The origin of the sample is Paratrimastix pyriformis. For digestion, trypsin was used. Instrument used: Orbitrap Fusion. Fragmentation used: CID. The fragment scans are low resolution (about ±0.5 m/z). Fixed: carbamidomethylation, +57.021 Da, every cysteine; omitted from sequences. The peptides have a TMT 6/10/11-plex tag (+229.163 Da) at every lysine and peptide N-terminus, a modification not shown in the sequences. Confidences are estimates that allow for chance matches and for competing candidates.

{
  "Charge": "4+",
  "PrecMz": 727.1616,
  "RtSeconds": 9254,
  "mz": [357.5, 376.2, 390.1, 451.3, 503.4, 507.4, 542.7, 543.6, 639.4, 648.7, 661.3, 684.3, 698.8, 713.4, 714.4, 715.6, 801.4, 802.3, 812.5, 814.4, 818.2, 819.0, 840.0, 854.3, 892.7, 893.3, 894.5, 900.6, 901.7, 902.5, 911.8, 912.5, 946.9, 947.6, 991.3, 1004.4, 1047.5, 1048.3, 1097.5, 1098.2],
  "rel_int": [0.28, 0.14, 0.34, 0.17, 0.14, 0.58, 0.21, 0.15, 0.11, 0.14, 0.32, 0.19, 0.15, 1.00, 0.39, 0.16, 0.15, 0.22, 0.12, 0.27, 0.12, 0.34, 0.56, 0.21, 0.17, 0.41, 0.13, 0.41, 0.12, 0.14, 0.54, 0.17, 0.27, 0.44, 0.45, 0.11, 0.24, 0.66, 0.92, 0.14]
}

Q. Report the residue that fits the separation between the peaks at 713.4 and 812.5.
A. The interval measures 99.1 and matches valine (V), residue mass 99.1.

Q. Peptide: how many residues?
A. Residue count: 25.

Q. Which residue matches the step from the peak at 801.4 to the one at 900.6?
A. Observed 99.2, residue mass 99.1, matched to valine (V).

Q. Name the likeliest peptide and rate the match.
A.
- LESLEVLADADDQRPVLVPLLGASR - almost certain, 99%

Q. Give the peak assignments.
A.
- y7^2+, 357.5
- y4, 390.1
- y5, 503.4
- y12^2+, 639.4
- y7, 713.4
- y7 isotope, 714.4
- b5, 801.4
- y8, 812.5
- y16^2+, 854.3
- b14^2+, 893.3
- b6, 900.6
- b6 isotope, 901.7
- y17^2+, 911.8
- y18^2+, 946.9
- b16^2+, 991.3
- b17^2+, 1047.5
- b18^2+, 1097.5

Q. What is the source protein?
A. Uncharacterized protein (PAPYR_10234, A0ABQ8UC36), residues 251 to 275.